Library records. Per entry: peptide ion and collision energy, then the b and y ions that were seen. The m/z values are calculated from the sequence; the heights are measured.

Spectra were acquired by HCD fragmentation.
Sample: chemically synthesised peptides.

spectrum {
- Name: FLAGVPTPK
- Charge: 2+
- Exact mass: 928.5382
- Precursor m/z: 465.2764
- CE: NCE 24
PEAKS
1) 147.1128:1 y1
2) 244.1656:4 y2
3) 261.1598:34 b2
4) 332.1969:5 b3
5) 335.2001:1 y7²⁺
6) 345.2133:1 y3
7) 389.2183:1 b4
8) 391.7422:2 y8²⁺
9) 442.2660:10 y4
10) 488.2867:2 b5
11) 541.3344:2 y5
12) 598.3559:18 y6
13) 669.3930:100 y7
14) 686.3872:1 b7
15) 782.4771:7 y8
}

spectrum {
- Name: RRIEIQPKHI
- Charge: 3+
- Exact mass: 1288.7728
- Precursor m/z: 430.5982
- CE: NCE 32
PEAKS
1) 132.1019:7 y1
2) 157.1084:3 b2²⁺
3) 269.1608:40 y2
4) 278.1717:20 b4²⁺
5) 334.7137:4 b5²⁺
6) 398.7430:26 b6²⁺
7) 447.2694:11 b7²⁺
8) 494.3085:6 y4
9) 511.3169:100 b8²⁺
10) 555.3362:3 b4
11) 668.4202:4 b5
12) 796.4788:13 b6
13) 893.5316:3 b7
14) 1021.6265:4 b8
}

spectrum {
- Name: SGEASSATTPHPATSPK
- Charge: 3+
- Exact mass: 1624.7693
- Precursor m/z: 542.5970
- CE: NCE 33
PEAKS
1) 145.0608:55 b2
2) 147.1128:5 y1
3) 244.1656:21 y2
4) 274.1034:70 b3
5) 300.6712:4 y6²⁺
6) 331.1976:7 y3
7) 345.1405:18 b4
8) 369.2007:17 y7²⁺
9) 417.7271:45 y8²⁺
10) 432.1725:3 b5
11) 432.2453:4 y4
12) 468.2509:18 y9²⁺
13) 518.7747:24 y10²⁺
14) 554.2933:30 y11²⁺
15) 597.8093:47 y12²⁺
16) 600.3351:65 y6
17) 641.3253:57 y13²⁺
18) 676.8439:35 y14²⁺
19) 737.3940:10 y7
20) 741.3652:5 y15²⁺
21) 834.4468:100 y8
22) 935.4945:23 y9
23) 1036.5422:17 y10
24) 1107.5793:4 y11
}

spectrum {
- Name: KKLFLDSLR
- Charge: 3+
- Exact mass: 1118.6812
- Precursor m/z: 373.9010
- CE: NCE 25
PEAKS
1) 129.1022:5 b2²⁺
2) 175.1190:7 y1
3) 188.1212:3 y3²⁺
4) 245.6346:4 y4²⁺
5) 257.1972:1 b2
6) 259.1785:2 b4²⁺
7) 288.2030:10 y2
8) 302.1767:5 y5²⁺
9) 315.7205:5 b5²⁺
10) 370.2813:2 b3
11) 373.2340:7 b6²⁺
12) 375.2350:54 y3
13) 375.7109:1 y6²⁺
14) 490.2620:100 y4
15) 496.3004:10 y8²⁺
16) 517.3497:6 b4
17) 603.3461:11 y5
18) 630.4337:2 b5
19) 745.4607:1 b6
20) 750.4145:2 y6
21) 863.4985:1 y7
}

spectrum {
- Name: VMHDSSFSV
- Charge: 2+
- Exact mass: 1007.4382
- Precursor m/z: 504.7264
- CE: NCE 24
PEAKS
1) 118.0863:48 y1
2) 205.1183:100 y2
3) 231.1162:1 b2
4) 352.1867:3 y3
5) 368.1751:4 b3
6) 402.6709:4 b7²⁺
7) 439.2187:1 y4
8) 446.1869:20 b8²⁺
9) 483.2020:5 b4
10) 570.2341:7 b5
11) 657.2661:20 b6
12) 778.3366:2 y7
13) 804.3345:64 b7
14) 891.3665:66 b8
15) 909.3771:3 y8
}

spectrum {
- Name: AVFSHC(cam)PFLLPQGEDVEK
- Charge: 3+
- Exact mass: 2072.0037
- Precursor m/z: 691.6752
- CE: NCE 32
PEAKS
1) 147.1128:7 y1
2) 171.1128:7 b2
3) 276.1554:4 y2
4) 375.2238:4 y3
5) 400.1814:2 b7²⁺
6) 451.2167:69 y8²⁺
7) 473.7156:7 b8²⁺
8) 490.2508:6 y4
9) 507.7588:5 y9²⁺
10) 530.2577:2 b9²⁺
11) 542.2722:4 b5
12) 619.2933:2 y5
13) 676.3148:27 y6
14) 702.3028:31 b6
15) 799.3556:2 b7
16) 804.3734:10 y7
17) 901.4261:100 y8
18) 946.4240:28 b8
19) 1014.5102:9 y9
20) 1059.5081:37 b9
21) 1127.5942:2 y10
22) 1172.5922:13 b10
}

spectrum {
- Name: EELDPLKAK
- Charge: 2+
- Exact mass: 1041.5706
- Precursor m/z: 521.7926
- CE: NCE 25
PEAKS
1) 147.1128:8 y1
2) 218.1499:11 y2
3) 259.0925:38 b2
4) 278.6945:12 y5²⁺
5) 336.2080:3 y6²⁺
6) 346.2449:7 y3
7) 372.1765:4 b3
8) 392.7500:13 y7²⁺
9) 457.2713:10 y8²⁺
10) 459.3289:2 y4
11) 487.2035:10 b4
12) 556.3817:100 y5
13) 584.2562:1 b5
14) 671.4086:29 y6
15) 697.3403:1 b6
16) 784.4927:34 y7
17) 825.4352:1 b7
18) 896.4724:4 b8
19) 913.5353:1 y8
}

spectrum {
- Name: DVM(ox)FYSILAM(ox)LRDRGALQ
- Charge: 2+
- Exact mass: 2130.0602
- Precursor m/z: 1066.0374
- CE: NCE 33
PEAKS
1) 147.0764:31 y1
2) 215.1026:22 b2
3) 260.1605:17 y2
4) 362.1380:50 b3
5) 509.2065:24 b4
6) 544.3202:100 y5
7) 659.3471:19 y6
8) 672.2698:9 b5
9) 686.8901:18 y12²⁺
10) 885.4720:15 y15²⁺
11) 1008.5239:24 y17²⁺
}

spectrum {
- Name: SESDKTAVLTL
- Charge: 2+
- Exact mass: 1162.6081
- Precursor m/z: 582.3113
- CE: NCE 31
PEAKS
1) 132.1019:31 y1
2) 217.0819:36 b2
3) 233.1496:100 y2
4) 346.2336:5 y3
5) 547.2358:7 b5
6) 648.2835:7 b6
7) 719.3206:22 b7
8) 818.3890:71 b8
9) 931.4731:56 b9
10) 947.5408:11 y9
11) 1032.5208:13 b10
}

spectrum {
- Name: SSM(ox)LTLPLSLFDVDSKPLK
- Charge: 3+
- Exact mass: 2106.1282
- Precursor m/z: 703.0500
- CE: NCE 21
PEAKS
1) 147.1128:2 y1
2) 175.0713:9 b2
3) 286.6920:1 y5²⁺
4) 322.1067:29 b3
5) 357.2496:3 y3
6) 393.7396:2 y7²⁺
7) 435.1908:16 b4
8) 524.7873:1 y9²⁺
9) 536.2385:9 b5
10) 572.3766:2 y5
11) 624.8453:2 y11²⁺
12) 649.3225:5 b6
13) 687.4036:2 y6
14) 729.9138:59 y13²⁺
15) 786.4558:43 y14²⁺
16) 836.9796:100 y15²⁺
17) 893.5217:72 y16²⁺
18) 901.4989:4 y8
19) 967.0394:18 y17²⁺
20) 1048.5674:3 y9
}

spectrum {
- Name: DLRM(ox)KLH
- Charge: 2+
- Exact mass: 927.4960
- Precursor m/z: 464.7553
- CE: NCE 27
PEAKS
1) 156.0768:100 y1
2) 229.1183:10 b2
3) 269.1608:25 y2
4) 407.2418:22 y6²⁺
5) 660.3497:10 b5
6) 773.4338:21 b6
}